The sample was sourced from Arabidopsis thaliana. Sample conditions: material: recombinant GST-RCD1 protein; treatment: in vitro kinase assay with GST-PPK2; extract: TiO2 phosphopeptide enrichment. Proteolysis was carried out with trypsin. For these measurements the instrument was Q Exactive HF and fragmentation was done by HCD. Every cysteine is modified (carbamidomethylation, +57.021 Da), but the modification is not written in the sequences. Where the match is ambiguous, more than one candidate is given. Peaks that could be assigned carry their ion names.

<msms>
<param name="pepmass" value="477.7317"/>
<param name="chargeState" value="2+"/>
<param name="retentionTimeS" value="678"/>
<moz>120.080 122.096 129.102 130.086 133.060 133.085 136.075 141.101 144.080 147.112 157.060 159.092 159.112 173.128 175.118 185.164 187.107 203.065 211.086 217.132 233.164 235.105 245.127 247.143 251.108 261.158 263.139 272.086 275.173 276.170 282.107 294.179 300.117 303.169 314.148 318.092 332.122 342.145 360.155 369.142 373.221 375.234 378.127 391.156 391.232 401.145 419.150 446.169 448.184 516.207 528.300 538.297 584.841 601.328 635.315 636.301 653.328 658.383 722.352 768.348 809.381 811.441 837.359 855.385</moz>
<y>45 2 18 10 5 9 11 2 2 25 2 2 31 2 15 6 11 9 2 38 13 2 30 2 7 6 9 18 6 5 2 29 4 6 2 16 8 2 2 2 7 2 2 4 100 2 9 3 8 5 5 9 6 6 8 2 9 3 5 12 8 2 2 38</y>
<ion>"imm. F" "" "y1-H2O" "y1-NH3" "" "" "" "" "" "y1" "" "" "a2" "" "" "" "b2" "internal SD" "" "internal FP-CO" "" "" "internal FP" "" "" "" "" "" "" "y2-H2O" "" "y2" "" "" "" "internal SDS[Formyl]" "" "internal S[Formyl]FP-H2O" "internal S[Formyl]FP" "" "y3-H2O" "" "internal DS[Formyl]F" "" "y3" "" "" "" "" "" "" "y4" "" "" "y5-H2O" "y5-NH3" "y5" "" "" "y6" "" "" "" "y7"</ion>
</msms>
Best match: VSDS[Formyl]FPFK
Certainty: fairly high, 90%
PTMs: formylation on S4; Formula: C45H63N9O14; Calculated mass: 953.4494 Da; Precursor mass error: -0.6 ppm; Intensity explained: 68%; Bond coverage: 7 of 7; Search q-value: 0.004; Observed mass: 953.449 Da; Order taken from the database: none